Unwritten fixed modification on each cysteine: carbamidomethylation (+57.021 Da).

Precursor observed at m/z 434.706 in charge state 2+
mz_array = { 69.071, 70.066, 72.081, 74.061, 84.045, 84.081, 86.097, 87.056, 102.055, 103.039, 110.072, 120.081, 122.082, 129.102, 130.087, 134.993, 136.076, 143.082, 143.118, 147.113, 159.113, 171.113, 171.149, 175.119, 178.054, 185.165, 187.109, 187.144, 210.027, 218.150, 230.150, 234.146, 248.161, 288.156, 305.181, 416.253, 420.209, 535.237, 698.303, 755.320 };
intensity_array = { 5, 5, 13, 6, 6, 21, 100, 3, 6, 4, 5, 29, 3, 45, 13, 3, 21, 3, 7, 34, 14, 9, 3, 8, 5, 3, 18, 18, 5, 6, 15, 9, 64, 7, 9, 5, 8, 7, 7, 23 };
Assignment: IGYDDSAK
Confidence: 0.99
Next best: none found
Chemical formula: C37H57N9O15; Monoisotopic mass: 867.3974 Da; Explained intensity: 56%; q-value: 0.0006; Order taken from the database: none
Fragment ions:
86.097 → L/I immonium
129.102 → y1-H2O
147.113 → y1
755.320 → y7
136.076 → Y immonium
84.081 → K-NH3 immonium
130.087 → y1-NH3
171.113 → b2
305.181 → y3
420.209 → y4
535.237 → y5
698.303 → y6
143.118 → a2
288.156 → y3-NH3
218.150 → y2

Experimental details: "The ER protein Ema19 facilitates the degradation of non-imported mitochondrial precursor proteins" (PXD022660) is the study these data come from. Organisms in this study: Chlamydomonas reinhardtii and Saccharomyces cerevisiae. Conditions of this sample: material: cell lysate; medium: full medium with 2% glucose; extract: GFP-Trap co-immunoprecipitation, on-bead tryptic digest. The peptides come from proteins digested with trypsin. Which instrument? Q Exactive HF. Note that fragments of known charge are reported as if singly charged.